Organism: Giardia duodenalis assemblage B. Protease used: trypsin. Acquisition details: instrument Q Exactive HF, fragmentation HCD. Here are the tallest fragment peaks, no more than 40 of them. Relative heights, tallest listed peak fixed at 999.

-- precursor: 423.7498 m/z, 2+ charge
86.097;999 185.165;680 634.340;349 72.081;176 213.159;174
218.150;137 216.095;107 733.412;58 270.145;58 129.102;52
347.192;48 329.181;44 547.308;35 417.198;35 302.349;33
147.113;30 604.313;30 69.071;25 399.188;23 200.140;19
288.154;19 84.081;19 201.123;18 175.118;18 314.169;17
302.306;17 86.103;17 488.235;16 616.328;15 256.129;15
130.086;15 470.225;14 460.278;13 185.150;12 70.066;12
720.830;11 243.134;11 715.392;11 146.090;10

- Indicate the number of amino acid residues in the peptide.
  Residues: 8.

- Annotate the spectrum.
  147.113 -> y1+ +K; 218.150 -> y2+ +A; 347.192 -> y3+ +E; 460.278 -> y4+ +I; 547.308 -> y5+ +S; 634.340 -> y6+ +S; 733.412 -> y7+ +V; 213.159 -> b2+ +IV; 129.102 -> y1-H2O+; 130.086 -> y1-NH3+; 200.140 -> y2-H2O+; 201.123 -> y2-NH3+; 329.181 -> y3-H2O+; 616.328 -> y6-H2O+; 715.392 -> y7-H2O+; 185.165 -> a2+; 243.134 -> internal IE; 270.145 -> internal SSI-H2O; 288.154 -> internal SSI; 314.169 -> internal IEA; 417.198 -> internal SSIE; 72.081 -> immonium V; 84.081 -> immonium K-NH3; 86.097 -> immonium L/I

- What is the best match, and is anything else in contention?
  * IVSSIEAK [0.99]